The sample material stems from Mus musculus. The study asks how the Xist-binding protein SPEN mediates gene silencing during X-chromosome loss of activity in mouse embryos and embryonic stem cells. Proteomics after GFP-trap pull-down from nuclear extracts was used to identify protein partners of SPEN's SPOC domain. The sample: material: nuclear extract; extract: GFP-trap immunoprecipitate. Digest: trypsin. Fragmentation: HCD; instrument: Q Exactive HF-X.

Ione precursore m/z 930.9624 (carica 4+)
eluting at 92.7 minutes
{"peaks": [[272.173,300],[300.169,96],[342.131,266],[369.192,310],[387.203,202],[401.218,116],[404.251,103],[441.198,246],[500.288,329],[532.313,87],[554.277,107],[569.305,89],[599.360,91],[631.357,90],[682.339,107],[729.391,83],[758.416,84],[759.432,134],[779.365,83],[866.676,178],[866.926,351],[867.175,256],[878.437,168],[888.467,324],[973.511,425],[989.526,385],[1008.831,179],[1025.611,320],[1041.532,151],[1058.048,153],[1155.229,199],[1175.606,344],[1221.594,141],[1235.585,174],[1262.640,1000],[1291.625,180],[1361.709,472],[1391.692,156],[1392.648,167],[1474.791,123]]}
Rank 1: SGIPDEVLQSILDQYSGKSETQKEDPFNLTEPR (0.90)
Mods: none
Formula: C161H254N42O59
Precursor error: +1.0 ppm
Explained intensity: 36%
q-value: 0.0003
Precursor neutral mass: 3719.820 Da
Fragment ions:
272.173,y2
342.131,internal PDE
401.218,y3
441.198,internal PDEV
682.339,internal PDEVLQ
729.391,y6
866.676,y30^4+
866.926,y30^4+ iso1
867.175,y30^4+ iso2
878.437,b24^3+
973.511,y8
1041.532,y27^3+
1155.229,y30^3+
1291.625,y22^2+
1391.692,y24^2+